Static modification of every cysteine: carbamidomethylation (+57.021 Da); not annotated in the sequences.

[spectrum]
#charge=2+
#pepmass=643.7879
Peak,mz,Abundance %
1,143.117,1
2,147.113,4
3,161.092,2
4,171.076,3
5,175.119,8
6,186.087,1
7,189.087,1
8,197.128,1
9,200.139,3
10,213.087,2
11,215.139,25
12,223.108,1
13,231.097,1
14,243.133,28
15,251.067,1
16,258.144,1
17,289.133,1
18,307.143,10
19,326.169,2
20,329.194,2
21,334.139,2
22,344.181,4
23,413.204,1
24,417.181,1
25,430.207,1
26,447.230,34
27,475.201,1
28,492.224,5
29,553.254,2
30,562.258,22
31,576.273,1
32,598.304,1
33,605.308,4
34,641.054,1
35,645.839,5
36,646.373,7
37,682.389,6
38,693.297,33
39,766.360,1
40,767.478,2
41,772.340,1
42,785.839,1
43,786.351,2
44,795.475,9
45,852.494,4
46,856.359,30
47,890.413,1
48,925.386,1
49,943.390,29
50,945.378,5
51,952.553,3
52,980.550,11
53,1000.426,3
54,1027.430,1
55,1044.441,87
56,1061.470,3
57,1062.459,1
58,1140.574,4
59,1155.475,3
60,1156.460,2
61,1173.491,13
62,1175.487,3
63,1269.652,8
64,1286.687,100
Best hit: IETSYMDGTNR
Confidence: secure
Molecular formula: C52H83N15O21S | Monoisotopic mass: 1285.5609 Da | Source protein: Nidogen-1 (NID1, P14543) | Stretches of unproven order: G8-N10
Fragment annotation:
mz,ion
1044.441,y9
447.230,y4
693.297,y6
856.359,y7
943.390,y8
243.133,b2
215.139,a2
562.258,y5
1173.491,y10
175.119,y1
344.181,b3
1155.475,y10-H2O
171.076,int. TS-H2O
326.169,b3-H2O
213.087,int. ET-H2O
161.092,int. TS-CO
1156.460,y10-NH3
925.386,y8-H2O
413.204,b4-H2O
189.087,int. TS
231.097,int. ET
430.207,y4-NH3

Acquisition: Sample source (organism): Homo sapiens. The sample: material: kidney glomeruli (laser-microdissected, FFPE biopsy); clinical group: membranous nephropathy. The protease used was trypsin. Spectra from Q Exactive.